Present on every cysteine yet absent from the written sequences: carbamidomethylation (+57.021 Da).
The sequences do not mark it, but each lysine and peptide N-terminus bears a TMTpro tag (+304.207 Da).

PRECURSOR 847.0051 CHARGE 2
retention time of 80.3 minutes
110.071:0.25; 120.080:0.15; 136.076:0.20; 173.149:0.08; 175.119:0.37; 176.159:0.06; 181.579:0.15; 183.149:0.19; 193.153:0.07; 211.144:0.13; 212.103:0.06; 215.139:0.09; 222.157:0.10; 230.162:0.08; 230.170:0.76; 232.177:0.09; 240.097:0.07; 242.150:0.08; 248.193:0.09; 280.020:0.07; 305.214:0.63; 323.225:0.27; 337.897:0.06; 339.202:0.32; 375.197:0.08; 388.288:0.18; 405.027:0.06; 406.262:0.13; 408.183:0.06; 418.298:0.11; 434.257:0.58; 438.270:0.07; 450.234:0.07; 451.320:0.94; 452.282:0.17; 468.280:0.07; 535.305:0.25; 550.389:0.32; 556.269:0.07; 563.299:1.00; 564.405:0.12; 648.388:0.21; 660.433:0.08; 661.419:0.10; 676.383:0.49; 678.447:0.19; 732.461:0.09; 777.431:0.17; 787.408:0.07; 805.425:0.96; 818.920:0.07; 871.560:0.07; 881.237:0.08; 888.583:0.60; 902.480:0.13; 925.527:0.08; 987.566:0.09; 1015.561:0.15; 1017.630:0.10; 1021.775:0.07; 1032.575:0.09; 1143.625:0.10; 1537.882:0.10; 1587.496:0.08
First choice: EEIEPLQVK (0.99)
Modifications: only the fixed ones | Elemental formula: C64[13C]14H131N13[15N]4O23 | Theoretical neutral mass: 1691.9955 Da | Error: +0.1 ppm | Explained intensity: 63% | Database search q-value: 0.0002 | Order not fixed by the main ion series: none
Peak assignments:
  563.30 b2
  805.43 b4
  451.32 y1
  305.21 intact tag
  888.58 y5
  434.26 b1
  676.38 b3
  550.39 y2
  339.20 PLQ internal
  535.31 a2
  648.39 a3
  183.15 PL-CO internal
  678.45 y3
  777.43 a4
  1015.56 b6
  211.14 PL internal
  902.48 b5
  406.26 a1
  1143.63 b7
  661.42 y3-NH3
  1017.63 y6
  987.57 a6
  242.15 LQ internal
  660.43 y3-H2O
  787.41 b4-H2O
  871.56 y5-NH3
  438.27 PLQV internal

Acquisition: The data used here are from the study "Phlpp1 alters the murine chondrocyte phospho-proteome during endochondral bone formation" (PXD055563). Sampled organism(s): Mus musculus. Recorded for this sample: material: chondrocytes; extract: total protein (unenriched); fraction: 08. Protein cleavage by trypsin. Acquisition was done on Orbitrap Fusion Lumos.